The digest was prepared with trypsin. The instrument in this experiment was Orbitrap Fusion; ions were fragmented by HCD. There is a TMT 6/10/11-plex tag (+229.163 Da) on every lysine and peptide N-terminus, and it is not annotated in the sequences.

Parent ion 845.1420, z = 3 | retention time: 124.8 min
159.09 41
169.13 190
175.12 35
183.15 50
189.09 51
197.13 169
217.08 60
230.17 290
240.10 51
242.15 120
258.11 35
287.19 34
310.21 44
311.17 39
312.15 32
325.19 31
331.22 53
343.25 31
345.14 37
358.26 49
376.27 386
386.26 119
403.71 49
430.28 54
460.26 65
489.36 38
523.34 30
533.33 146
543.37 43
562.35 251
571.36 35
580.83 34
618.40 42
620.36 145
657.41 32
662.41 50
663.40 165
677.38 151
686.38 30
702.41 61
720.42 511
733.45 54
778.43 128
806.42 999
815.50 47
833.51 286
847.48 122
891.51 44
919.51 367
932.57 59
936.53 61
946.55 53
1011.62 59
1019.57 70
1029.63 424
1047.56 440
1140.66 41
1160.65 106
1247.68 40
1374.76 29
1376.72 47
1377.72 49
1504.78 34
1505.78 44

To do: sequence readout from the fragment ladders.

Neutral precursor mass: 2532.404 Da, from m/z 845.1420 at charge 3+.

From the C-terminus, the y series, with water plus one proton (19.018) as its origin:
y1 376.27: +357.25 = K(+229.16)
y2 562.35: +186.08 = W
y3 663.40: +101.05 = T
y4 720.42: +57.02 = G
y5 833.51: +113.09 = L/I
y6 932.57: +99.06 = V
y7 1029.63: +97.06 = P
Gap from the last y ion to MH+: 1503.78 = unidentified residues

Start at 1.007 (a proton) and follow the b series from the N-terminus:
b1 287.19: +286.18 = G with the terminal +229.16
b2 386.26: +99.07 = V
b3 533.33: +147.07 = F
b4 620.36: +87.03 = S
b5 677.38: +57.02 = G
b6 806.42: +129.04 = E
b7 919.51: +113.09 = L/I
b8 1047.56: +128.05 = Q
b9 1160.65: +113.09 = L/I
b10 1247.68: +87.03 = S
b11 1376.72: +129.04 = E
b12 1504.78: +128.06 = Q

matched_peptide = GVFSGELQLSEQPVLGTWK; calculated_mass = 2532.399 Da. These steps cannot tell L from I.

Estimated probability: 0.99
Annotation:
| m/z | ion |
|---|---|
| 159.09 | Imm-W |
| 169.13 | internal-PV-CO |
| 189.09 | internal-SE-CO |
| 197.13 | internal-PV |
| 217.08 | internal-SE |
| 230.17 | cleaved tag |
| 240.10 | internal-EQ-H2O |
| 242.15 | internal-LQ |
| 258.11 | internal-EQ |
| 287.19 | b(1) |
| 310.21 | internal-PVL |
| 325.19 | internal-QPV |
| 345.14 | internal-SEQ |
| 358.26 | a(2) |
| 376.27 | y(1) |
| 386.26 | b(2) |
| 533.33 | b(3) |
| 562.35 | y(2) |
| 620.36 | b(4) |
| 663.40 | y(3) |
| 677.38 | b(5) |
| 702.41 | y(4)-H2O |
| 720.42 | y(4) |
| 778.43 | a(6) |
| 806.42 | b(6) |
| 815.50 | y(5)-H2O |
| 833.51 | y(5) |
| 891.51 | a(7) |
| 919.51 | b(7) |
| 932.57 | y(6) |
| 1011.62 | y(7)-H2O |
| 1019.57 | a(8) |
| 1029.63 | y(7) |
| 1047.56 | b(8) |
| 1140.66 | y(8)-NH3 |
| 1160.65 | b(9) |
| 1247.68 | b(10) |
| 1376.72 | b(11) |
| 1377.72 | b(11) isotope |
| 1504.78 | b(12) |
| 1505.78 | b(12) isotope |